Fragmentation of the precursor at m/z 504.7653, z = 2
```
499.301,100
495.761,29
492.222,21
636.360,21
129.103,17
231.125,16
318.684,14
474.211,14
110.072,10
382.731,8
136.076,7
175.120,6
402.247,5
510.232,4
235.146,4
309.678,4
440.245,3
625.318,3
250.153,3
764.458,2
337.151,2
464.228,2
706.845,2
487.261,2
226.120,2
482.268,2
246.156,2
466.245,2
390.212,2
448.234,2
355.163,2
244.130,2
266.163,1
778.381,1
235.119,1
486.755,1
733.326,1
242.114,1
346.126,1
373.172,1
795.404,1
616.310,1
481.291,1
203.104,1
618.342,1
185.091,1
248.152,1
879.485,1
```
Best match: EDKHPGVAR (almost certain)
Modified residues: none | Molecular formula: C42H69N15O14 | Calculated mass: 1007.5148 Da | Precursor mass error: +1.2 ppm | Cleavages seen: 7 of 8 | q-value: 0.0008 | From protein: sulfate adenylyltransferase (SAMN02745219_03055, A0A1M6L4S9) | Precursor neutral mass: 1007.516 Da
Peaks accounted for: 110.07 = imm H, 175.12 = y1, 235.12 = int. HP, 244.13 = int. DK, 246.16 = y2, 250.15 = y5^2, 266.16 = int. KH, 318.68 = y6^2, 355.16 = b3-H2O, 373.17 = b3, 382.73 = y7^2, 402.25 = y4, 440.25 = y8^2, 492.22 = b4-H2O, 495.76 = precursor-H2O^2, 499.30 = y5, 510.23 = b4, 636.36 = y6, 764.46 = y7, 879.49 = y8

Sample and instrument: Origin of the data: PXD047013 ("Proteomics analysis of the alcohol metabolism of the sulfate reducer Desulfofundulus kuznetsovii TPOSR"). The sample material stems from Desulfofundulus sp. TPOSR. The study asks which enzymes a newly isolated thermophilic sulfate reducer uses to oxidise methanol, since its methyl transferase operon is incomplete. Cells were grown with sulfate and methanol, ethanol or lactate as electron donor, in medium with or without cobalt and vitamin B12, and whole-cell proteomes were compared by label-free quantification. Experimental condition: strain: TPOSR (DSM 110707); genome: GCF_011393055.1; material: cells; treatment: lactate (20 mM) as electron donor; time: mid-exponential phase. The sample was digested using trypsin. For these measurements the instrument was Orbitrap Exploris 480 and fragmentation was done by HCD.